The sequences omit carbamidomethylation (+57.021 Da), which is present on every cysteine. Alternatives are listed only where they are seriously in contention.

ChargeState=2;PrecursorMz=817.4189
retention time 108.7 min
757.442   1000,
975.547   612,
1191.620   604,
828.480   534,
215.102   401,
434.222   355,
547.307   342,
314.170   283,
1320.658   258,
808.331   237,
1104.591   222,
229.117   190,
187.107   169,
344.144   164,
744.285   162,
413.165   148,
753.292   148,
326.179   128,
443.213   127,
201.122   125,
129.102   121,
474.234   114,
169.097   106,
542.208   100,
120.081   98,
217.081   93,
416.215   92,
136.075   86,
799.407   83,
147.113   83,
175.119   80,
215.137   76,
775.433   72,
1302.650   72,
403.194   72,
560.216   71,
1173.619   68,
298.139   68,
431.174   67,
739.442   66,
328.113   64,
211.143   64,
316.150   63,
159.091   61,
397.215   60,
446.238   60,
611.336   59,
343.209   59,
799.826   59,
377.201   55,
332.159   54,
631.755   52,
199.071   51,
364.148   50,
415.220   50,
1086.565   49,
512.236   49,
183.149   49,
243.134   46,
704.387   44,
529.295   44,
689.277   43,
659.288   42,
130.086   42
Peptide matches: {"VDVESEFAPIIGTEK": "99%"}
Formula: C73H116N16O26; Error: -0.9 ppm; Explained intensity: 75%; Protein: Stage IV sporulation protein A (BATR1942_09270, A0ABM5LYL6); Location: 405-419; Protein's organism: Bacillus atrophaeus; Neutral mass: 1632.823 Da
Ion assignments: imm F (120.08), y1-H2O (129.10), y1-NH3 (130.09), y1 (147.11), internal AP (169.10), internal PI-CO (183.15), a2 (187.11), internal ES-H2O (199.07), internal VE-CO (201.12), internal PI (211.14), b2 (215.10), internal ES (217.08), internal VE (229.12), internal VES-H2O (298.14), b3 (314.17), internal VES (316.15), internal DVE (344.14), internal SEF (364.15), y3 (377.20), a4 (415.22), y4-H2O (416.22), internal DVES (431.17), y4 (434.22), b4 (443.21), b5-H2O (512.24), y5-H2O (529.30), y5 (547.31), internal PIIGTE (611.34), b6 (659.29), y7 (757.44), y8 (828.48), y9 (975.55), y10 (1104.59), y11-H2O (1173.62), y11 (1191.62), y12-H2O (1302.65), y12 (1320.66)

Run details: The biological source of the sample is Bacillus atrophaeus ATCC 9372. The sample: strain: ATCC 9372; material: spores; extract: SDS-PAGE single band, trypsin digest. The proteins underwent trypsin digestion. Note that the instrument was Q Exactive HF.